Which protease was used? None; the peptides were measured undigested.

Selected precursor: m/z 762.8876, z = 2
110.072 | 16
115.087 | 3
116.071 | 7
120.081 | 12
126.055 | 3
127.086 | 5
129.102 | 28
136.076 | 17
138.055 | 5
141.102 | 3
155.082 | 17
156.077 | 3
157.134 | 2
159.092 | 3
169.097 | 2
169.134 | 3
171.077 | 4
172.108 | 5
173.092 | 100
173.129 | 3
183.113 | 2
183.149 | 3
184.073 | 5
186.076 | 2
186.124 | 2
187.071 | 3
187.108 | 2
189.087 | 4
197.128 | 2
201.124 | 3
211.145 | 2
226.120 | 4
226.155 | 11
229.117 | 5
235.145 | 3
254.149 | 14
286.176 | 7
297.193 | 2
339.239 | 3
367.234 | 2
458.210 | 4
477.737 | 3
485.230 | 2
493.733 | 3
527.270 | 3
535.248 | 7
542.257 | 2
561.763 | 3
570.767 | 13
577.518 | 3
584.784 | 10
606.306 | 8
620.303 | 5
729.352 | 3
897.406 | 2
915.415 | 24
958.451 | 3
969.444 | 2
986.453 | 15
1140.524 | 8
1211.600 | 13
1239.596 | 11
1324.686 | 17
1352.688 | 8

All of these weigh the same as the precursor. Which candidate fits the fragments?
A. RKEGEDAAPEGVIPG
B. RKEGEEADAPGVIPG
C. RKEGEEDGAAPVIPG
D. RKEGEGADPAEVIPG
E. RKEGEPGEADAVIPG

The answer is B. A count of matched b and y ions gives 9 for A, 13 for B, 8 for C, 7 for D and 9 for E.

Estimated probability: 0.99
Annotated peaks: y2 = 173.09, b8 = 915.42, a13 = 1324.69, y2-H2O = 155.08, b9 = 986.45, int. PGV = 254.15, a12 = 1211.60, b11++ = 570.77, b12 = 1239.60, b11 = 1140.52, b13 = 1352.69, y3 = 286.18, b12++ = 620.30, int. APG = 226.12, b8++ = 458.21, b9++ = 493.73, b11-H2O++ = 561.76, int. IP-CO = 183.15, b6 = 729.35, int. AP-CO = 141.10, int. EG = 187.07, int. IP = 211.15, y4-H2O = 367.23, b10++ = 542.26, b8-H2O = 897.41, int. AP = 169.10